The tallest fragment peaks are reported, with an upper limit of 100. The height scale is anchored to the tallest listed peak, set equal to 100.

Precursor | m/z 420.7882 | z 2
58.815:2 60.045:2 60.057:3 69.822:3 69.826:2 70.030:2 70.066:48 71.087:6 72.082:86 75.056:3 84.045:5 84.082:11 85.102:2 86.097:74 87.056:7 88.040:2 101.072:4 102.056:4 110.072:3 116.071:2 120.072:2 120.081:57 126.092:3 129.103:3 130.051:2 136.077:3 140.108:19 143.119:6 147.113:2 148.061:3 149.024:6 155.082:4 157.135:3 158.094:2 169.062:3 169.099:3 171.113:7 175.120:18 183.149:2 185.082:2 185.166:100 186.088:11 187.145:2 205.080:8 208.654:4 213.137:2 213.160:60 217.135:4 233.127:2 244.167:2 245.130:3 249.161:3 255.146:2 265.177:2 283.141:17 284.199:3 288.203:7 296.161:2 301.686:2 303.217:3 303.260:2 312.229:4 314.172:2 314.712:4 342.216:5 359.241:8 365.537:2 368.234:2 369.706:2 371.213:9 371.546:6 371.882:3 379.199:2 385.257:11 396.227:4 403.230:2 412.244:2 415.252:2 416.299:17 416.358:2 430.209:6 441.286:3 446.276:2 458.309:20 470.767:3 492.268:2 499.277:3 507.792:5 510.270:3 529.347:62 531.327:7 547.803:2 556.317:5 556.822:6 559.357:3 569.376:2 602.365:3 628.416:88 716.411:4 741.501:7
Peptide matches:
#1 VLVAVK(prop)R	fairly confident, 90%
Calculated monoisotopic mass: 839.5593 Da
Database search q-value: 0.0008
Protein match: Electron transfer flavoprotein subunit beta (ETFB, P38117)
Protein positions: 6-12
Identified fragments: 185.166 (a2), 628.416 (y5), 72.082 (immonium V), 86.097 (immonium L/I), 529.347 (y4), 213.160 (b2), 458.309 (y3), 175.120 (y1), 359.241 (y2), 741.501 (y6), 171.113 (int VA), 143.119 (int VA-28), 342.216 (y2-17), 312.229 (b3), 314.712 (y5^2+), 284.199 (int VK(prop)), 441.286 (y3-17), 158.094 (y1-17), 265.177 (y4^2+)

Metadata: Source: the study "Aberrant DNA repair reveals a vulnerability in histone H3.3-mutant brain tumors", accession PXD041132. Sample organism: Homo sapiens. Sample details: strain: U2OS; material: cells (histone gel bands from total extract). Proteolytic enzyme: trypsin. Fragmentation was carried out by HCD, with Q Exactive HF as the instrument.